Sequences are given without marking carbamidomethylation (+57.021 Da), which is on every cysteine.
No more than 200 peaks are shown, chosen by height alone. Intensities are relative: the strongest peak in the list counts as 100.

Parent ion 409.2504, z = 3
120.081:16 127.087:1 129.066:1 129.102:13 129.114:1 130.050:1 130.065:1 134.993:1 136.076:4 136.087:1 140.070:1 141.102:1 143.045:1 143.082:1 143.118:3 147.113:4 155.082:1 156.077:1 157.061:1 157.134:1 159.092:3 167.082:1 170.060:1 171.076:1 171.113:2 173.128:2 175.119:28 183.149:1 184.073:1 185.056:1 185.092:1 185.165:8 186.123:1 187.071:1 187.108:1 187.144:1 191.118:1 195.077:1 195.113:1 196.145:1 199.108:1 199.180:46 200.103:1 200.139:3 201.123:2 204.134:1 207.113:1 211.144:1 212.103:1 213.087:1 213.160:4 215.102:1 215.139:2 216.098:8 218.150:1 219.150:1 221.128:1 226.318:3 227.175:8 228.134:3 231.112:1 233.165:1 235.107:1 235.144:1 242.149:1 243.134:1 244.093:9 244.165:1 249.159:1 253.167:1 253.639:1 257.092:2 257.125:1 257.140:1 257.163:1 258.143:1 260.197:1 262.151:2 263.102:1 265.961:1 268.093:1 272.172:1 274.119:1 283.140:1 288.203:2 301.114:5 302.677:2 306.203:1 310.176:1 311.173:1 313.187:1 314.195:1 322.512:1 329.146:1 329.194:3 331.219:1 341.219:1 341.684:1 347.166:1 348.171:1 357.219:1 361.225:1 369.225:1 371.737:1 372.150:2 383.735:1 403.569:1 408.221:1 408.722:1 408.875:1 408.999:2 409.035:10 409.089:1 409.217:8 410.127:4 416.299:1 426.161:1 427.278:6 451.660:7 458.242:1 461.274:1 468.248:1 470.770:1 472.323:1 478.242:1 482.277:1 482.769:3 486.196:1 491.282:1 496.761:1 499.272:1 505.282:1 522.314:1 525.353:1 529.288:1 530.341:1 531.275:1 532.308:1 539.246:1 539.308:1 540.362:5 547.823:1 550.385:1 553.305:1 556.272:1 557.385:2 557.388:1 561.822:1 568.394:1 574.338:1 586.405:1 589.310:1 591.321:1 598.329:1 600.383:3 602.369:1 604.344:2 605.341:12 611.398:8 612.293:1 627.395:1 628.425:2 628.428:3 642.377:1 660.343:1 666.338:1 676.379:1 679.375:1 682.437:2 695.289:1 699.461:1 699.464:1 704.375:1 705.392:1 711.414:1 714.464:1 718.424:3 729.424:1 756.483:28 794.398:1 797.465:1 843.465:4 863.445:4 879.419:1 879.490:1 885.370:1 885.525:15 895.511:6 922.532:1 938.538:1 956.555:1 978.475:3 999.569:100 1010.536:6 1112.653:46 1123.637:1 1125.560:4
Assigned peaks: {"175.119": "y1 +R", "331.219": "y2 +R", "557.388": "y4 +IL", "628.425": "y5 +A", "699.461": "y6 +A", "756.483": "y7 +G", "885.525": "y8 +E", "999.569": "y9 +N", "1112.653": "y10 +I", "227.175": "b2 +II", "341.219": "b3 +N", "314.195": "y2-NH3", "427.278": "y3-NH3", "540.362": "y4-NH3", "611.398": "y5-NH3", "306.203": "y5-NH3^2", "682.437": "y6-NH3", "491.282": "y9-H2O^2", "547.823": "y10-H2O^2", "199.180": "a2", "129.066": "internal GA", "143.082": "internal AA", "187.071": "internal EG", "200.103": "internal GAA", "200.139": "internal IN-CO", "216.098": "internal NE-CO", "228.134": "internal IN", "244.093": "internal NE", "301.114": "internal NEG", "313.187": "internal GAAI", "329.146": "internal EGAA", "372.150": "internal NEGA", "129.114": "imm(R)"}
Top candidate: IINEGAAILRR
P(correct): 99%
Error: -0.7 ppm
From protein: Serine/threonine-protein phosphatase 2B catalytic subunit beta isoform (Ppp3cb, P20651)
Location: 73-83
Organism: Rattus norvegicus

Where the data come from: Organism: Rattus norvegicus. Experimental condition: strain: Brown Norway; material: visual cortex; treatment: orchiectomy. Protein cleavage by trypsin. Note that the instrument was Orbitrap Exploris 480.